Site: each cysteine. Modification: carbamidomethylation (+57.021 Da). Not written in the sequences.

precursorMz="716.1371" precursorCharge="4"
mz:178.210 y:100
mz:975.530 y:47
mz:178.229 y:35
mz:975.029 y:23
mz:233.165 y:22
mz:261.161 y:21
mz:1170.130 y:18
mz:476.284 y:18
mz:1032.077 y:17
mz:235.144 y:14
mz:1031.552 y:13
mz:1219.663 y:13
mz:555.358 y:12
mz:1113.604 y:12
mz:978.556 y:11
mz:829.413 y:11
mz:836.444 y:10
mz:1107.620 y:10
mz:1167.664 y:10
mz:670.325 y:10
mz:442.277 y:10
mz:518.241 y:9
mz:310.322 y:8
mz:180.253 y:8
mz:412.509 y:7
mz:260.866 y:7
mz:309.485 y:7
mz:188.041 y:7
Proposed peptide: IFYVNYLSELSEHVK[GG]LEQLGIPR
Match confidence: good, 90%
Lower-ranked matches: none in contention
Chemical formula: C132H205N33O38; Bonds covered: 8 of 22; Source protein: Rho GTPase-activating protein 1 (ARHGAP1, Q07960); Species: Homo sapiens; Observed mass: 2860.519 Da; Order not fixed by the main ion series: I1-F2, N5-Y6, S8-V14, K15-Q18, G20-R23
Annotated peaks: a2 at 233.165 | b2 at 261.161 | y4 at 442.277 | y5 at 555.358 | y16²⁺ at 975.029 | y16²⁺ M+1 at 975.530 | y17²⁺ at 1031.552 | y9 at 1167.664 | y19²⁺ at 1170.130 | y20²⁺ at 1219.663

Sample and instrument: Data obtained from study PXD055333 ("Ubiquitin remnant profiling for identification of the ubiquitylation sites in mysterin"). The analysed material came from Homo sapiens. Sample conditions: strain: HEK293T; material: cells; genotype: mysterin RING finger mutant (H4014N) overexpression; extract: K-ε-GG ubiquitin remnant peptide enrichment. Proteins were subjected to digestion with trypsin. Instrument: Orbitrap Fusion Lumos; fragmentation: HCD.